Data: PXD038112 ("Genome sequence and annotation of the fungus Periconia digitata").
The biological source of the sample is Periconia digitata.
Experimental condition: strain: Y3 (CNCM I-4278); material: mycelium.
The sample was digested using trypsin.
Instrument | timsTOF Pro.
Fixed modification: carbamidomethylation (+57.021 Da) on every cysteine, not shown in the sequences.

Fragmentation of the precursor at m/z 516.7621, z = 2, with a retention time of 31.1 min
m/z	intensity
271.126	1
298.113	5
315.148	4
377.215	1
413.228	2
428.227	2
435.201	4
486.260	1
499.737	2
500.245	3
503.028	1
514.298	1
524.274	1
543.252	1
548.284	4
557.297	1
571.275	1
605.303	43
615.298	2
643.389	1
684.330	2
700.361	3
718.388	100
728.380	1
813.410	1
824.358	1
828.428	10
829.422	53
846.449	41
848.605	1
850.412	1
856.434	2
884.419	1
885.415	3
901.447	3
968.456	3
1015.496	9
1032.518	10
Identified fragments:
| m/z | ion |
|---|---|
| 605.303 | y5 |
| 718.388 | y6 +L |
| 846.449 | y7 +Q |
| 315.148 | b2 +WQ |
| 428.227 | b3 +L |
| 543.252 | b4 +D |
| 828.428 | y7-18 |
| 829.422 | y7-17 |
| 298.113 | b2-17 |
| 1032.518 | precursor |
Peptide candidates:
1) WQLDMAIR | 95%
Modified residues: none; Chemical formula: C46H73N13O12S; Calculated monoisotopic mass: 1031.5222 Da; Precursor mass error: -12.2 ppm; Intensity explained: 82%; Backbone bonds with an ion: 4 of 7; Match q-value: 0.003; Species: Periconia digitata; Observed mass: 1031.510 Da; Termini: one end was not made by the enzyme